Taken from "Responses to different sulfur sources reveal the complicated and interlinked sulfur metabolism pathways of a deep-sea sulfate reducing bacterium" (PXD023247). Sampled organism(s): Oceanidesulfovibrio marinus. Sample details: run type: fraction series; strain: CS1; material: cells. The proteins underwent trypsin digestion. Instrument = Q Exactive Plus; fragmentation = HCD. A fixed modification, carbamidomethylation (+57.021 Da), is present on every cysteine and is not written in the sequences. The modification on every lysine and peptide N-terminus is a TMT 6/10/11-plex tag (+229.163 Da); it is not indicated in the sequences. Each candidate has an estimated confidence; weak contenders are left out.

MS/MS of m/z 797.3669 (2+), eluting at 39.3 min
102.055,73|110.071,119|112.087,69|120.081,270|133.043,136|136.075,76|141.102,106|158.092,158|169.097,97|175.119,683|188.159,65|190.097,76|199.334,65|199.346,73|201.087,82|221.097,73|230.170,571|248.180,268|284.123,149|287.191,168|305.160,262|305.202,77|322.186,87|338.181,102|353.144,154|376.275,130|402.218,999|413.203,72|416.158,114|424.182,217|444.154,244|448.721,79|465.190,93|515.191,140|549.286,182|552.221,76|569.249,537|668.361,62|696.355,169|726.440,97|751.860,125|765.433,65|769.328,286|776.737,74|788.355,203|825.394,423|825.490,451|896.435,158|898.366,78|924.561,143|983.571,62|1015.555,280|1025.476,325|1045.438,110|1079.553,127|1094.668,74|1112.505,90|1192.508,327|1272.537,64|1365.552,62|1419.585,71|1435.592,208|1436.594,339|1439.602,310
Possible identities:
1. GDFFEAESCFR (99%)
Mods: only the fixed ones; Matched intensity: 57%; Cleavages seen: 10 of 10; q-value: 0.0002; Source protein: Tetratricopeptide repeat protein (DQK91_19610, A0A6P1ZFD9); Taxon: Oceanidesulfovibrio marinus
Peak assignments:
- 102.055: immonium E
- 112.087: immonium R-NH3
- 120.081: immonium F
- 133.043: immonium C(cam)
- 158.092: y1-NH3
- 175.119: y1
- 201.087: int(EA)
- 230.170: intact tag
- 287.191: b1
- 305.160: y2-NH3
- 322.186: y2
- 402.218: b2
- 465.190: y3-NH3
- 549.286: b3
- 552.221: y4-NH3
- 569.249: y4
- 668.361: a4
- 696.355: b4
- 769.328: y6
- 788.355: p-H2O++
- 825.394: b5
- 896.435: b6
- 898.366: y7
- 1025.476: b7
- 1045.438: y8
- 1112.505: b8
- 1192.508: y9
- 1272.537: b9